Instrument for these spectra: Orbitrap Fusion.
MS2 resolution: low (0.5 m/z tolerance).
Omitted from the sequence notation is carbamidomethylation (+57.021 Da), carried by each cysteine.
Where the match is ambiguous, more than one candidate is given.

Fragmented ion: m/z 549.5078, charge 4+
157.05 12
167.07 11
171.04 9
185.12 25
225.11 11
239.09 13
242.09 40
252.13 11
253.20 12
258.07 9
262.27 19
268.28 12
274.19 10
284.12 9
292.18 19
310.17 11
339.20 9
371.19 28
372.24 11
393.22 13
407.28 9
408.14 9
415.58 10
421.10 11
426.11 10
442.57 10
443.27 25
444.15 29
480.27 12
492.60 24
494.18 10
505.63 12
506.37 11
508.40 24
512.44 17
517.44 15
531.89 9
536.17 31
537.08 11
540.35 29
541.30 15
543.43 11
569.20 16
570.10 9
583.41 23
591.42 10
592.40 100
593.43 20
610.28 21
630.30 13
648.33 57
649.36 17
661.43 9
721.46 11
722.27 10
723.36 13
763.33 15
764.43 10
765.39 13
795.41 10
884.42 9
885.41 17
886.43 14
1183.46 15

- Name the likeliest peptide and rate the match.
  LQEPTPSSGDPGEHDPASTHK[Label:13C(6)15N(2)] 99%

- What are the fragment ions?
    225.11 b2-NH3
  242.09 b2
  292.18 y2
  371.19 b3
  393.22 y3
  480.27 y4
  569.20 b5
  592.40 y11^2
  630.30 y6-H2O
  648.33 y6
  649.36 y6 M+1
  763.33 y7
  765.39 y15^2 or b15-H2O^2
  1183.46 y11

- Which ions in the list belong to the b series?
  b2, b3 and b5.

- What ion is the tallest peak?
  m/z 592.40, ion y11^2, the last 11 residues (PGEHDPASTHK), charge 2+.

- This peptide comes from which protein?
  E3 ubiquitin/ISG15 ligase TRIM25 (TRIM25, Q14258), residues 355 to 375.